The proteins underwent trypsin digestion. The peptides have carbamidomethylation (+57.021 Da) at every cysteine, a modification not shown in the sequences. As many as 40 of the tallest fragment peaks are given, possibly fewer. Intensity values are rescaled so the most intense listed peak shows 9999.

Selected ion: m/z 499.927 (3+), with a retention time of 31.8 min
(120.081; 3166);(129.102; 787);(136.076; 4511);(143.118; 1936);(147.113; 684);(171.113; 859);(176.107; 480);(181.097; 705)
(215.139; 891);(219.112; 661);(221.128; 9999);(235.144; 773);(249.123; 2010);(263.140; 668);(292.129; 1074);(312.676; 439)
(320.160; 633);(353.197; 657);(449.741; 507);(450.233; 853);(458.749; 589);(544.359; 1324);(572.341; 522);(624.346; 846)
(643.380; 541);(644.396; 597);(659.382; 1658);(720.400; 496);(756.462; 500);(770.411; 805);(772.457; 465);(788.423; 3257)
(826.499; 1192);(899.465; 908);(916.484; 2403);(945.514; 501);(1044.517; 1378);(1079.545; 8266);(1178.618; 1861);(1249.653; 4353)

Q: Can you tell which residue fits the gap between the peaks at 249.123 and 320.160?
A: They sit 71.037 apart, and that matches alanine (A) (residue mass 71.037).

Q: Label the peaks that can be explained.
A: 120.081 imm F; 129.102 y1-H2O; 136.076 imm Y; 143.118 AV-CO internal; 147.113 y1; 171.113 AV internal; 219.112 FA internal; 221.128 a2; 235.144 VY-CO internal; 249.123 b2; 263.140 VY internal; 292.129 YQ internal; 320.160 b3; 449.741 y7-H2O++; 450.233 y7-NH3++; 458.749 y7++; 544.359 y4; 659.382 y5; 770.411 y6-H2O; 788.423 y6; 899.465 y7-NH3; 916.484 y7; 1079.545 y8; 1178.618 y9; 1249.653 y10

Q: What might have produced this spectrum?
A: TFAVYQEDLQRK - 99%